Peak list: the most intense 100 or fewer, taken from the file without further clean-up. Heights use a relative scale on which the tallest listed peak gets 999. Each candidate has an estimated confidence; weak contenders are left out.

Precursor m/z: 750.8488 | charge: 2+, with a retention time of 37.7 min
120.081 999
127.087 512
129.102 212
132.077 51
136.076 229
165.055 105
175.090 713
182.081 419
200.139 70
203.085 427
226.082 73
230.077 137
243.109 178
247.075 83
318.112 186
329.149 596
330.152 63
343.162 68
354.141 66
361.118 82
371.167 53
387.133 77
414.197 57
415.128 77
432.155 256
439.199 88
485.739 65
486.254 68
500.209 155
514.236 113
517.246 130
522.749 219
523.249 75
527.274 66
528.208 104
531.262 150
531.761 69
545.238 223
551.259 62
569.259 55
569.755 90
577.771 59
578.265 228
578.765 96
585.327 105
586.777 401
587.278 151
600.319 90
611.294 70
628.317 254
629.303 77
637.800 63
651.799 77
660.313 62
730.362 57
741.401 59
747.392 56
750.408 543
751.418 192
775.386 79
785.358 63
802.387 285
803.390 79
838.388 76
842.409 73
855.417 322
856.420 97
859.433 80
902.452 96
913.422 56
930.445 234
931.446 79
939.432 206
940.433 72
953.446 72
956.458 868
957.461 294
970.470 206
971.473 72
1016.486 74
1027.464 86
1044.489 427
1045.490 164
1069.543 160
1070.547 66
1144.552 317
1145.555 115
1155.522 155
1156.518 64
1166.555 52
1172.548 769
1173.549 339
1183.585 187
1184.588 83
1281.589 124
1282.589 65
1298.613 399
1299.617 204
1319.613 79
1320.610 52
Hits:
* AMDNITRQNQFY (very high)
Mods: none
Formula: C64H97N19O21S
Share of listed intensity explained: 76%
Bonds covered: 10 of 11
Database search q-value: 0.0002
Species: Homo sapiens
Order taken from the database: A1-M2
Annotation: immonium F (120.081) | immonium Y (136.076) | a2 (175.090) | y1 (182.081) | b2 (203.085) | internal DN (230.077) | internal QN (243.109) | internal MD (247.075) | b3 (318.112) | y2 (329.149) | y2 isotope (330.152) | internal DNI (343.162) | internal MDN (361.118) | internal QNQ (371.167) | b4-17 (415.128) | b4 (432.155) | y3-18 (439.199) | b9-17^2+ (514.236) | a5 (517.246) | b9^2+ (522.749) | b9^2+ isotope (523.249) | b5-17 (528.208) | b5 (545.238) | b10-18^2+ (577.771) | b10-17^2+ (578.265) | b10-17^2+ isotope (578.765) | b10^2+ (586.777) | b10^2+ isotope (587.278) | b11-17^2+ (651.799) | b11^2+ (660.313) | b7-17 (785.358) | b7 (802.387) | b7 isotope (803.390) | y6-17 (838.388) | y6 (855.417) | y6 isotope (856.420) | a8 (902.452) | b8-17 (913.422) | b8 (930.445) | b8 isotope (931.446) | y7-17 (939.432) | y7-17 isotope (940.433) | y7 (956.458) | y7 isotope (957.461) | b9-17 (1027.464) | b9 (1044.489) | b9 isotope (1045.490) | y8 (1069.543) | y8 isotope (1070.547) | a10 (1144.552) | a10 isotope (1145.555) | b10-17 (1155.522) | b10-17 isotope (1156.518) | y9-17 (1166.555) | b10 (1172.548) | b10 isotope (1173.549) | y9 (1183.585) | y9 isotope (1184.588) | y10-17 (1281.589) | y10-17 isotope (1282.589) | y10 (1298.613) | y10 isotope (1299.617) | b11 (1319.613) | b11 isotope (1320.610)

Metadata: The biological material was derived from Homo sapiens. Recorded for this sample: strain: HEK 293T; extract: chymotrypsin digest. Cleavage enzyme: chymotrypsin. Spectra were acquired by HCD fragmentation; the instrument was Q Exactive.